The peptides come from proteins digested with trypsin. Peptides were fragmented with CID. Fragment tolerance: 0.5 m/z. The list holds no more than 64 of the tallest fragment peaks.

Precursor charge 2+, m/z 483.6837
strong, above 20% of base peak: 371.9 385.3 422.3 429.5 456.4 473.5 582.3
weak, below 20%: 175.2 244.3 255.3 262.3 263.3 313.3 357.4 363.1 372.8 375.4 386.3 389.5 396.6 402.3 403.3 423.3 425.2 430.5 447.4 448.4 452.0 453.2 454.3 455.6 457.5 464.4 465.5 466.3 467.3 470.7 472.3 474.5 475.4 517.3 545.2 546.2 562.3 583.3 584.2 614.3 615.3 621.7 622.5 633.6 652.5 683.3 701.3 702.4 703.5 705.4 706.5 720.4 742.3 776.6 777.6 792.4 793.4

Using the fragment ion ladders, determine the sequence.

With a charge of 2+, the precursor at m/z 483.6837 amounts to 965.353 Da as a neutral molecule.

Stepping through the y ions from the C-terminus, beginning from water plus a proton (19.018):
y1 175.2: +156.2 = R
y2 262.3: +87.1 = S
y3 422.3: +160.0 = C(+57.02)
y4 582.3: +160.0 = C(+57.02)
y5 742.3: +160.0 = C(+57.02)
Subtracting the last y ion from MH+: 224.1 = a mass that would fit H + S

The b series goes from the N-terminus, and its starting value is a proton (1.007):
b? 385.3: +384.3 = an unread stretch
b? 545.2: +159.9 = C(+57.02)
b? 705.4: +160.2 = C(+57.02)
b? 792.4: +87.0 = S
Step from the last b ion to MH+ less water: 155.9 = R

What the steps support is <224.1>C[Carbamidomethyl]C[Carbamidomethyl]C[Carbamidomethyl]SR; they leave the rest open.

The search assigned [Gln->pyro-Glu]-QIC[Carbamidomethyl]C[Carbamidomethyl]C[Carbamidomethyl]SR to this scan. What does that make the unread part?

- [Gln->pyro-Glu]-QI: calculated 224.116, observed 224.1
The whole peptide comes to 965.352 Da, against 965.353 measured.

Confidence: fairly confident, 95%
Peak identities: y5^2 (371.9), y4 (582.3), b3 (385.3), y3 (422.3), y2 (262.3), y4 13C (583.3), b4 (545.2), b3 13C (386.3), b5 (705.4), b6 (792.4), y1 (175.2), y3 13C (423.3), y2-18 (244.3), a3 (357.4), b4 13C (546.2), a4 (517.3), y5 (742.3), b6 13C (793.4), b5 13C (706.5)